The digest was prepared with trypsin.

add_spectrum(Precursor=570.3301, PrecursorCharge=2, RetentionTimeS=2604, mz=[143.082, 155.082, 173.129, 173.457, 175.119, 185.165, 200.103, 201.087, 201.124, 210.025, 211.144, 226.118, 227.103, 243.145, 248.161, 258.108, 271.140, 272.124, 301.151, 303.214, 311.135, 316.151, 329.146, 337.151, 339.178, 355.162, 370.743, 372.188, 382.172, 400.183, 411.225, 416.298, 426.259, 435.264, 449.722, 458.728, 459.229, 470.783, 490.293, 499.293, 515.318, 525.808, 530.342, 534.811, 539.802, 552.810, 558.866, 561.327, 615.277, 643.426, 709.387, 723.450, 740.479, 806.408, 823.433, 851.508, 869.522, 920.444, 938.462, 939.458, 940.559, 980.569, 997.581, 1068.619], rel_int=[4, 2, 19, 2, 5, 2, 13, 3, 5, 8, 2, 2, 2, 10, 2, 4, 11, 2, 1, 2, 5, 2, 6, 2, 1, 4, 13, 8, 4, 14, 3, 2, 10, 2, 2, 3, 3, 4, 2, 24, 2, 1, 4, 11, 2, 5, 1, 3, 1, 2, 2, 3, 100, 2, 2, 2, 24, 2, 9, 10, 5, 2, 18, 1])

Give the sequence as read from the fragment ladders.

The precursor, m/z 570.3301 with charge state 2+, has neutral mass 1138.646 Da.

y ions read from the C-terminal end; the starting point is water plus a proton (19.018):
y1 175.119: +156.101 = R
y2 303.214: +128.095 = K
y3 416.298: +113.084 = L/I
y4 530.342: +114.044 = N
y5 643.426: +113.084 = L/I
y6 740.479: +97.053 = P
y7 869.522: +129.043 = E
y8 940.559: +71.037 = A
y9 997.581: +57.022 = G
y10 1068.619: +71.038 = A
What remains between the final y ion and the whole peptide (MH+)? 71.03 = A

b ions: N-terminus first, starting mass one proton (1.007):
b2 143.082: +142.075 = maybe A + A
b3 200.103: +57.021 = G
b4 271.140: +71.037 = A
b5 400.183: +129.043 = E

The matching peptide is AAGAEPINLKR; 1138.646 Da is its calculated mass. Caveat: nothing in these steps tells L from I.

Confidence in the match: confident, 99%
Marked peaks: 143.082 -> b2, 175.119 -> y1, 200.103 -> b3, 201.087 -> internal-AE, 211.144 -> internal-PI, 227.103 -> internal-EP, 243.145 -> a4, 258.108 -> internal-GAE, 271.140 -> b4, 303.214 -> y2, 329.146 -> internal-AGAE, 355.162 -> internal-GAEP, 370.743 -> y6²⁺, 372.188 -> a5, 382.172 -> b5-H2O, 400.183 -> b5, 411.225 -> internal-AEPI, 416.298 -> y3, 426.259 -> y7-H2O²⁺, 435.264 -> y7²⁺, 470.783 -> y8²⁺, 490.293 -> y9-H2O²⁺, 499.293 -> y9²⁺, 525.808 -> y10-H2O²⁺, 530.342 -> y4, 534.811 -> y10²⁺, 561.327 -> prec-H2O²⁺, 643.426 -> y5, 723.450 -> y6-NH3, 740.479 -> y6, 851.508 -> y7-H2O, 869.522 -> y7, 940.559 -> y8, 997.581 -> y9, 1068.619 -> y10